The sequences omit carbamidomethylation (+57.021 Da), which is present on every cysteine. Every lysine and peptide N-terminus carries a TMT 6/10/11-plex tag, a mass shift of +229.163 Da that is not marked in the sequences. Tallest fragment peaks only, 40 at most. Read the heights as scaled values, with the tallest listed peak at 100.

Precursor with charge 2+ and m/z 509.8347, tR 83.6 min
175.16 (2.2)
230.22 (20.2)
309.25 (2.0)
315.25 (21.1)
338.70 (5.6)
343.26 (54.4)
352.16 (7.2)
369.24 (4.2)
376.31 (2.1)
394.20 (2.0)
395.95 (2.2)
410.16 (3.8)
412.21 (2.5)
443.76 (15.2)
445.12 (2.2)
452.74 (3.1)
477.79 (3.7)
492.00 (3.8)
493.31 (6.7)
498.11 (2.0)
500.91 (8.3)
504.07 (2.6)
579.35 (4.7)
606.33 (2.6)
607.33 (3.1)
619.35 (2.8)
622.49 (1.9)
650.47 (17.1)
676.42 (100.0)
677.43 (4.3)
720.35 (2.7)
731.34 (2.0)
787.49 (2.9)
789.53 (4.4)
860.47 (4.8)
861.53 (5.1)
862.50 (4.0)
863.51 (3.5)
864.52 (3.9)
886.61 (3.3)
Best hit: LPPLPPR [high] or IPLPPPR [very low]
Another sequence also explains some of the peaks.
Chemical formula: C46[13C]4H84N11[15N]O10
Calculated monoisotopic mass: 1017.6538 Da
Backbone bonds with an ion: 4 of 6
Precursor neutral mass: 1017.655 Da
Order not shown by the fragments: P3-L4
Peaks accounted for (first sequence): 676.42 -> y6, 343.26 -> b1, 315.25 -> a1, 650.47 -> b4, 500.91 -> parent-H2O^2, 352.16 -> y3-NH3, 338.70 -> y6^2, 579.35 -> y5, 677.43 -> y6 iso1, 369.24 -> y3, 175.16 -> y1, 622.49 -> a4

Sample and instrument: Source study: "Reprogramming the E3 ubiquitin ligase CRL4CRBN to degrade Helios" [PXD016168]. Sample species: Homo sapiens. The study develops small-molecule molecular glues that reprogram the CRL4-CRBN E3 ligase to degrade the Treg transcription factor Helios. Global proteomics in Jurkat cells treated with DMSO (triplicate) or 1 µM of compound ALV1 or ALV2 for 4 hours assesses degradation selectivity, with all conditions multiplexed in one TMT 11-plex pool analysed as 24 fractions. Urea lysis, reduction/alkylation, methanol/chloroform precipitation, LysC/trypsin digestion, TMT 11-plex labelling, high-pH reversed-phase fractionation into 24 pooled fractions; nanoLC 190 min gradient on Orbitrap Fusion Lumos. The sample: run type: fraction series; strain: Jurkat; material: cells; health: T-cell acute lymphoblastic leukemia cell line; time: 4 hours; tmt channels: vehicle (DMSO) x3, ALV1 1 µM, ALV2 1 µM; fraction: 7. The protease used was trypsin. The measurements used Orbitrap Fusion Lumos as the mass spectrometer and CID for fragmentation. Low-resolution MS/MS; allow 0.5 m/z on fragment masses.